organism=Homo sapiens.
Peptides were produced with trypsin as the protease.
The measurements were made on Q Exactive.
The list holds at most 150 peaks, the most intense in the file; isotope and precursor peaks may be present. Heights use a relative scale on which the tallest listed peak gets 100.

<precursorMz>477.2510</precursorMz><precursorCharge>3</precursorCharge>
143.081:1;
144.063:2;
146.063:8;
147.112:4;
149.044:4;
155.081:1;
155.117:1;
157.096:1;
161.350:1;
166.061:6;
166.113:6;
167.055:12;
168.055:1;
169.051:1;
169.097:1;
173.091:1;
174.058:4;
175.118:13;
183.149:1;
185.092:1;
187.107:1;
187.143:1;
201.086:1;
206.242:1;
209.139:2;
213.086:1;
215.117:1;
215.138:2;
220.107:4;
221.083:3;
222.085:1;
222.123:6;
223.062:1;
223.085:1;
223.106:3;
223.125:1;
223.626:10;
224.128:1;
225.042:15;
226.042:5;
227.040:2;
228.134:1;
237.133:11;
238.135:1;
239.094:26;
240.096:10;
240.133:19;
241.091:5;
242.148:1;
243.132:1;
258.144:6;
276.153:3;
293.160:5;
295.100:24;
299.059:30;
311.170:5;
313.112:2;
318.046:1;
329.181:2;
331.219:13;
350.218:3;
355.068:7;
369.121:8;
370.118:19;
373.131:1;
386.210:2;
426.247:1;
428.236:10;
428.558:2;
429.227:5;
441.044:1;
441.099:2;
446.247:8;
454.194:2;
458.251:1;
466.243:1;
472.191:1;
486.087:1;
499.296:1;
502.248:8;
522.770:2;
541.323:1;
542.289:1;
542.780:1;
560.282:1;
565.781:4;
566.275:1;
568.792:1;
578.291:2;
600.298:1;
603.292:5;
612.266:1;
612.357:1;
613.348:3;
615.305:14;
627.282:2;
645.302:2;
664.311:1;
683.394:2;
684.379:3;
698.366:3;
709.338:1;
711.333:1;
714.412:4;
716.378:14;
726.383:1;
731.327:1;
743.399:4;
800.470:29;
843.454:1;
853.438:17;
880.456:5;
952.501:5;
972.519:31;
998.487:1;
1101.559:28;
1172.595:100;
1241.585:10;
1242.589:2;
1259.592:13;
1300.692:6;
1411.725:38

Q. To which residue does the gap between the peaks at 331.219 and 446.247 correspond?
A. Subtraction gives 115.028, which matches the residue mass of asparagine (N) with deamidation (115.027).

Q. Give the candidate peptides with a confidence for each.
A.
#1 EKAEGDVAALN(deam)RR [0.99]

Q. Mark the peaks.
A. y1 = 175.118 | y2 = 331.219 | y2++ = 166.113 | y3 = 446.247 | y3++ = 223.626 | y7 = 800.470 | y8++ = 458.251 | y9 = 972.519 | y10 = 1101.559 | y11 = 1172.595 | y12 = 1300.692 | b2 = 258.144 | b3 = 329.181 | y3-H2O = 428.236 | y4-H2O = 541.323 | y6-NH3 = 684.379 | y11-NH3++ = 578.291 | b2-H2O = 240.133 | b3-H2O = 311.170 | b6-H2O = 612.266 | b7-H2O = 711.333 | internal AA = 143.081 | internal AE-CO = 173.091 | internal AE = 201.086 | internal VAA = 242.148 | internal AEGD = 373.131 | y3++ iso1 = 224.128

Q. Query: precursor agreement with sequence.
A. The mass error is -0.7 ppm, as the calculated m/z is 477.2513.

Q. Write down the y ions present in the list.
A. y1, y2, y3, y7, y8, y9, y10, y11 and y12.